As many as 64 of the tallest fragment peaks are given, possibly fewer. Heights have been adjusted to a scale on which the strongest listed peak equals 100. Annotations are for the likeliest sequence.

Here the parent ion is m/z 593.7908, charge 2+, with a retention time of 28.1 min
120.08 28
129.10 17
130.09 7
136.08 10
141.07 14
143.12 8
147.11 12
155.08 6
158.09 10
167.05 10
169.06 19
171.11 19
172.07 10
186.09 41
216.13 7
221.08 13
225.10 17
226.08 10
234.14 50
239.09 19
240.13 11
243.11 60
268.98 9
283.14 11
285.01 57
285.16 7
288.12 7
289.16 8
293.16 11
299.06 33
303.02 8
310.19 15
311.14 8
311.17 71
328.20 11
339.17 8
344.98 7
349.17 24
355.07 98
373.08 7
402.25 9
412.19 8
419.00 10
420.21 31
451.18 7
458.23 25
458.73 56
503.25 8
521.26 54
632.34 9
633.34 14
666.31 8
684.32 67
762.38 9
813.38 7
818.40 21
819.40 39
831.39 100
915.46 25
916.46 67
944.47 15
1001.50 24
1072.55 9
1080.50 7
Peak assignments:
mz,ion
120.08,Imm-F
129.10,y1-H2O+
130.09,y1-NH3+
136.08,Imm-Y
143.12,GL-CO internal
147.11,y1+
158.09,a2+
169.06,b2-NH3+
171.11,GL internal
172.07,NG internal
186.09,b2+
216.13,y2-H2O+
225.10,b3-H2O+
226.08,b3-NH3+
234.14,y2+
243.11,b3+
283.14,FY-CO internal
285.16,NGL internal
288.12,TAD internal
311.14,FY internal
339.17,b4-NH3+
349.17,y3+
412.19,FYT internal
420.21,y4+
451.18,YTAD internal
521.26,y5+
684.32,y6+
813.38,y7-H2O+
831.39,y7+
944.47,y8+
1001.50,y9+
Proposed sequence: ANGLFYTADSK
Confidence in the match: 99%
Modified residues: none
Elemental formula: C53H79N13O18
Calculated mass: 1185.5666 Da
Precursor mass error: +0.4 ppm
Intensity explained: 49%
Backbone bonds with an ion: 9 of 10
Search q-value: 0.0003
Stretches of unproven order: A1-N2

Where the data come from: Proteolysis: trypsin. Fragmentation: HCD; instrument: Q Exactive HF.